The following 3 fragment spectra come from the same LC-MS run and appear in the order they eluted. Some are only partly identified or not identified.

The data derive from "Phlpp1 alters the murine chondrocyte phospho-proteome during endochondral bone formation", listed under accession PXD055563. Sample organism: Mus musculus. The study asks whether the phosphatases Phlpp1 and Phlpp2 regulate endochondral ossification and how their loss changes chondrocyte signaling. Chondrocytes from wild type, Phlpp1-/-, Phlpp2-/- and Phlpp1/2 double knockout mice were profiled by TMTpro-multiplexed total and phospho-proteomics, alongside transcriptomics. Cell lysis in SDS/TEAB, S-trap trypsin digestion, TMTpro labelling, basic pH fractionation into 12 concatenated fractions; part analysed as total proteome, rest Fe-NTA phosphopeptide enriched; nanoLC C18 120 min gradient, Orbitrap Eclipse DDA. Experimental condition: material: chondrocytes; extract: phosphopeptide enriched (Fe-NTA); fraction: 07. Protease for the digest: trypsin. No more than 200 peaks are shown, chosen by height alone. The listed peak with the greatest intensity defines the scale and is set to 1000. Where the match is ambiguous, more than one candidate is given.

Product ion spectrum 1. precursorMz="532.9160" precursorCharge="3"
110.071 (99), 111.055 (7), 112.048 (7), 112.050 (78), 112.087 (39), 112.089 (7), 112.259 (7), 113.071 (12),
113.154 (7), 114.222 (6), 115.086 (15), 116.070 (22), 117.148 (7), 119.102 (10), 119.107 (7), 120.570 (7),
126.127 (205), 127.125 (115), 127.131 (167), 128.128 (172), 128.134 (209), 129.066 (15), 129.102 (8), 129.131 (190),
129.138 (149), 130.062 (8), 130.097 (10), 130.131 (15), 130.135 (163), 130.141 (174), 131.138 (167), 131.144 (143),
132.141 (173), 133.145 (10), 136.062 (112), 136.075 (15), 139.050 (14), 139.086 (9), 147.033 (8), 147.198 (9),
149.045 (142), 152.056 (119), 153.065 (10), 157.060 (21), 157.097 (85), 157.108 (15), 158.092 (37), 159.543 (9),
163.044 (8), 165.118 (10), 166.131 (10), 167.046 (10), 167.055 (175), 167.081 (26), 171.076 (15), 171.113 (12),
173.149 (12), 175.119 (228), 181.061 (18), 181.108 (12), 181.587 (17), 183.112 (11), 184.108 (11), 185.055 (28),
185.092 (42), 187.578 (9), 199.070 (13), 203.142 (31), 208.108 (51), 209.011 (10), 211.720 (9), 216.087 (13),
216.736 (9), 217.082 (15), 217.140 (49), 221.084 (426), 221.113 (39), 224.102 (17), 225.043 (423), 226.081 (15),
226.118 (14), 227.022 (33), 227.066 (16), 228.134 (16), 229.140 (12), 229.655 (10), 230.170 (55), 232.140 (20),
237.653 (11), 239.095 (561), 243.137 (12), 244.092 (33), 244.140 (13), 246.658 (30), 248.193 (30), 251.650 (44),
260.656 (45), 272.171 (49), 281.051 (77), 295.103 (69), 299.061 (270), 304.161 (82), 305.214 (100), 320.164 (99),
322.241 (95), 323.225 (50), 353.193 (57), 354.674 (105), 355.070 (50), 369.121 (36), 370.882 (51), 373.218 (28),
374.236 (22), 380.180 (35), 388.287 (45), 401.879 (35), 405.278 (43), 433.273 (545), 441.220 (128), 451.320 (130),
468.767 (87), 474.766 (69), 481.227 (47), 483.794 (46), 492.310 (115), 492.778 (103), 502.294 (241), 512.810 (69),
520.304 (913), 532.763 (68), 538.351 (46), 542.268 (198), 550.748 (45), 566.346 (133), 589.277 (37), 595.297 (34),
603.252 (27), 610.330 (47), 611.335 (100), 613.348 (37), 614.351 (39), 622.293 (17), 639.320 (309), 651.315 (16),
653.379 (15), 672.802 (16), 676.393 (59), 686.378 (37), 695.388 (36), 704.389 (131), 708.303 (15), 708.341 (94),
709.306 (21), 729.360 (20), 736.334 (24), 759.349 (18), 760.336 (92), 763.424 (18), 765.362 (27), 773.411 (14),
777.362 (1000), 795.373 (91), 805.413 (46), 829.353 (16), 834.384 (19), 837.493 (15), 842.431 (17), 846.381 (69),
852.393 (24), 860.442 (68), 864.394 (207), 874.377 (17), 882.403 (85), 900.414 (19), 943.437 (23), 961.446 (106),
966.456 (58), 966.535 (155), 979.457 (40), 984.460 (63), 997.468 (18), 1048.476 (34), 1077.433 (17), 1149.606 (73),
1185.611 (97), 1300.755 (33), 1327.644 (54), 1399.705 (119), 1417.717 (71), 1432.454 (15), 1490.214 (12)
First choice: (tmtpro)-QSPSSS(ph)PTHER [confident]
Peak identities: 110.071 immonium H, 112.087 immonium R-NH3, 126.127 tag reporter, 127.125 tag reporter, 127.131 tag reporter, 128.128 tag reporter, 128.134 tag reporter, 129.131 tag reporter, 129.138 tag reporter, 130.131 tag reporter, 130.135 tag reporter, 130.141 tag reporter, 131.138 tag reporter, 131.144 tag reporter, 132.141 tag reporter, 133.145 tag reporter, 157.108 y1-H2O+, 158.092 y1-NH3+, 175.119 y1+, 221.113 y3++, 304.161 y2+, 305.214 intact tag, 320.164 y5++, 354.674 y6-H3PO4++, 405.278 a1+, 433.273 b1+, 441.220 y3+, 492.310 a2+, 502.294 b2-H2O+, 520.304 b2+, 542.268 y4+, 622.293 y5-NH3+, 639.320 y5+, 676.393 a4+, 686.378 b4-H2O+, 704.389 b4+, 708.341 y6-H3PO4+, 773.411 b5-H2O+, 795.373 y7-H3PO4+, 860.442 b6-H3PO4+, 882.403 y8-H3PO4+, 979.457 y9-H3PO4+, 1077.433 y9+

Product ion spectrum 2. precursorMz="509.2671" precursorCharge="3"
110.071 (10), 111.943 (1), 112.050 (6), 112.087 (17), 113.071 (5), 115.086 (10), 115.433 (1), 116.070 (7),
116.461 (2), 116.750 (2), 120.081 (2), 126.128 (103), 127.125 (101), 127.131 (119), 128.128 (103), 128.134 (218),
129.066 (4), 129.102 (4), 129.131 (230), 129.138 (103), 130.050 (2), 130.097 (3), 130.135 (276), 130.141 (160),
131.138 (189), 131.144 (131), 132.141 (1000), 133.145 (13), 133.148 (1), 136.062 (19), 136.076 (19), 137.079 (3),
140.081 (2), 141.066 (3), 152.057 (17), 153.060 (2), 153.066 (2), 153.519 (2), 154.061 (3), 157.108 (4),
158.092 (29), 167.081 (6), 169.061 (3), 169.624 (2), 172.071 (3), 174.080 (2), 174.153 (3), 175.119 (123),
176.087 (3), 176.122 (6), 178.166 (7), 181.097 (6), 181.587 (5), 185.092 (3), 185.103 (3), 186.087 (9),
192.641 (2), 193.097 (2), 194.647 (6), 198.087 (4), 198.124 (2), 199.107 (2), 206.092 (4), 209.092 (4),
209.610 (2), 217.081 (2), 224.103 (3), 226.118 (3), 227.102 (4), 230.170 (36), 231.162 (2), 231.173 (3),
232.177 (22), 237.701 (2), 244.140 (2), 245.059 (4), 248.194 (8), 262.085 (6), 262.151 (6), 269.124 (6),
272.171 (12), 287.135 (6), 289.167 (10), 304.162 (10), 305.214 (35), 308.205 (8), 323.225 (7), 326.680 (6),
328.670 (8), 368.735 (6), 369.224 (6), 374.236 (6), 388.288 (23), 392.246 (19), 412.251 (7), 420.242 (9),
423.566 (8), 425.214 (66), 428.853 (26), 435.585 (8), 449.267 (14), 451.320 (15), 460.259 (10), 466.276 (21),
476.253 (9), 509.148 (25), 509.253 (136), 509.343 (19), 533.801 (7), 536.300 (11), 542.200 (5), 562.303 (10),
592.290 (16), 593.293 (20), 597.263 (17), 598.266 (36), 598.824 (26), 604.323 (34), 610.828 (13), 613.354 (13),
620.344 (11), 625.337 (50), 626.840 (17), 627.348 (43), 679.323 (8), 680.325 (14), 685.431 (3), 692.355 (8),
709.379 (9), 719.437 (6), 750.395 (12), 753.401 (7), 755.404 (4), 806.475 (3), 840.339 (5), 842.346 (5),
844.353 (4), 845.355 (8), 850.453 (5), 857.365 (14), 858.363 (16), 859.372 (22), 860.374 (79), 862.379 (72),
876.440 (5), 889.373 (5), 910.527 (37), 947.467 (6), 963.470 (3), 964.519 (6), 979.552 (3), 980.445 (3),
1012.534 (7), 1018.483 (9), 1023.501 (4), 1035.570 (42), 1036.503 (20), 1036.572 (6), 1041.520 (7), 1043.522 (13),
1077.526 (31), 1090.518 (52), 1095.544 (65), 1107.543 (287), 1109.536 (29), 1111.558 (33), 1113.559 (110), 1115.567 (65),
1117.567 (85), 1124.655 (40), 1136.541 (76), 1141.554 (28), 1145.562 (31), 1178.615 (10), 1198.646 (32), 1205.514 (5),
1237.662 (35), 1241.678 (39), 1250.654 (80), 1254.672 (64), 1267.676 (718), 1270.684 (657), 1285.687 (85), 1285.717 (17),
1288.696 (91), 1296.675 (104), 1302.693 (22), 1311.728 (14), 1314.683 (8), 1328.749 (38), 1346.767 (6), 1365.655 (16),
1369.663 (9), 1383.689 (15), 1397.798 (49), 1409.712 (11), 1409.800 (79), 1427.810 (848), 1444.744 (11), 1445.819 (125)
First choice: (tmtpro)-SGSS(ph)SK(tmtpro)ER [doubtful]; or (tmtpro)-SGS(ph)SSK(tmtpro)ER [doubtful]; or (tmtpro)-SGSSS(ph)K(tmtpro)ER [doubtful]
Peak identities (first sequence): 112.087 immonium R-NH3, 126.128 tag reporter, 127.125 tag reporter, 127.131 tag reporter, 128.128 tag reporter, 128.134 tag reporter, 129.131 tag reporter, 129.138 tag reporter, 130.135 tag reporter, 130.141 tag reporter, 131.138 tag reporter, 131.144 tag reporter, 132.141 tag reporter, 133.145 tag reporter, 133.148 tag reporter, 157.108 y1-H2O+, 158.092 y1-NH3+, 175.119 y1+, 176.122 y1+ M+1, 287.135 y2-NH3+, 304.162 y2+, 305.214 intact tag, 368.735 y3++, 392.246 b1+, 412.251 y4++, 449.267 b2+, 536.300 b3+, 627.348 b7-H3PO4++, 692.355 b5-H3PO4+, 719.437 y3-NH3+, 806.475 y4-NH3+, 979.552 y6-H3PO4+, 1077.526 y6+, 1124.655 b6-H3PO4+

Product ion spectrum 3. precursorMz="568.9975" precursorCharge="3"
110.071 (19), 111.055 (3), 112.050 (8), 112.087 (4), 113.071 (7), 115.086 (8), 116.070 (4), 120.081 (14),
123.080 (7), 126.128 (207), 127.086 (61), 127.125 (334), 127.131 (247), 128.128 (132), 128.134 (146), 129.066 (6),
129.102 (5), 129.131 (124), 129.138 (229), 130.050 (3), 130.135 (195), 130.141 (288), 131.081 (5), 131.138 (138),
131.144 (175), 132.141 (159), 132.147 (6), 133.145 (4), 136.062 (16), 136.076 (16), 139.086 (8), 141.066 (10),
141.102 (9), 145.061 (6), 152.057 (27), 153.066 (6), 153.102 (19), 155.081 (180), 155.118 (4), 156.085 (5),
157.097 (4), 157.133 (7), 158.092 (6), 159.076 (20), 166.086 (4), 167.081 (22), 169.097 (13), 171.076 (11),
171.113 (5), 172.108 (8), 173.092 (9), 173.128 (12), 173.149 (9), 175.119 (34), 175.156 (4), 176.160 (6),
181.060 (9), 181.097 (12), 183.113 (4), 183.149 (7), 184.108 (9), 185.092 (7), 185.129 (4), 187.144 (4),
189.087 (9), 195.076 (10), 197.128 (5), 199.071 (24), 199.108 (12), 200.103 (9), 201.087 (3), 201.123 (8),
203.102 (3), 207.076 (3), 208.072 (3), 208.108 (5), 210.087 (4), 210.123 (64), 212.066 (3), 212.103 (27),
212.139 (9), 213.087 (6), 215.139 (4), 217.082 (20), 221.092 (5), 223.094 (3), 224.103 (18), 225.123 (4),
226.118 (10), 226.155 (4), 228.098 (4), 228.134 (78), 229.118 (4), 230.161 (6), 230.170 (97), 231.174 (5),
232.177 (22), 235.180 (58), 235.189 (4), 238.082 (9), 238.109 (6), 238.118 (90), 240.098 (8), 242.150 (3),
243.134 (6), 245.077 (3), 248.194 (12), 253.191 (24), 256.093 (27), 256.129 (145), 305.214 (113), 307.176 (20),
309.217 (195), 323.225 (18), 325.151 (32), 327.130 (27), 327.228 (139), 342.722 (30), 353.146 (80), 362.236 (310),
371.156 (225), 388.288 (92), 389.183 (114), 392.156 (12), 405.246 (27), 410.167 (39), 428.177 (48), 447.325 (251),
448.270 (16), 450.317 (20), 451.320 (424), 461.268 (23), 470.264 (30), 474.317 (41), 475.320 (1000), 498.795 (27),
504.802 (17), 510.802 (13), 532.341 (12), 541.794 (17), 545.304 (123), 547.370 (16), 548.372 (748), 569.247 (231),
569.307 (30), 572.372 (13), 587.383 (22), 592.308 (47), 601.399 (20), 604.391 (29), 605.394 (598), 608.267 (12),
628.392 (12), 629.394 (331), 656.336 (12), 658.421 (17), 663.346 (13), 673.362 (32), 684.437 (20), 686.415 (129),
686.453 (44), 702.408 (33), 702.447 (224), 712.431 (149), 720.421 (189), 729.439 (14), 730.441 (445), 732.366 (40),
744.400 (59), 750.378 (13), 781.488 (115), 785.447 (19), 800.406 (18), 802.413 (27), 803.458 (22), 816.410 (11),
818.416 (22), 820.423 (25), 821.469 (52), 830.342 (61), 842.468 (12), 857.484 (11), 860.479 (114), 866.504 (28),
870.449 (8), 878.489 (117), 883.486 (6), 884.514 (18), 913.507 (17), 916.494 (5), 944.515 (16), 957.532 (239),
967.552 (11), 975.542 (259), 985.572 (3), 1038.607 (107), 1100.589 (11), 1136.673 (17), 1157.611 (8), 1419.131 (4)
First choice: (tmtpro)-GLPGTPGTDGPK(tmtpro) [confident]
Peak identities: 126.128 tag reporter, 127.086 int. PG-CO, 127.125 tag reporter, 127.131 tag reporter, 128.128 tag reporter, 128.134 tag reporter, 129.131 tag reporter, 129.138 tag reporter, 130.135 tag reporter, 130.141 tag reporter, 131.081 int. GT-CO, 131.138 tag reporter, 131.144 tag reporter, 132.141 tag reporter, 132.147 tag reporter, 133.145 tag reporter, 141.066 int. GT-H2O, 155.081 int. PG, 156.085 int. PG M+1, 159.076 int. GT, 171.113 int. TP-CO, 181.097 int. TP-H2O, 189.087 int. TD-CO, 199.071 int. TD-H2O, 199.108 int. TP, 217.082 int. TD, 238.118 int. PGT-H2O, 256.129 int. PGT, 305.214 intact tag, 362.236 b1+, 371.156 int. PGTD, 428.177 int. PGTDG, 447.325 a2+, 451.320 y1+, 475.320 b2+, 548.372 y2+, 572.372 b3+, 587.383 y3-H2O+, 601.399 a4+, 605.394 y3+, 629.394 b4+, 702.408 y4-H2O+, 702.447 a5+, 712.431 b5-H2O+, 720.421 y4+, 730.441 b5+, 803.458 y5-H2O+, 821.469 y5+, 860.479 y6-H2O+, 866.504 b7-H2O+, 878.489 y6+, 884.514 b7+, 957.532 y7-H2O+, 967.552 b8-H2O+, 975.542 y7+, 985.572 b8+, 1100.589 b9+, 1157.611 b10+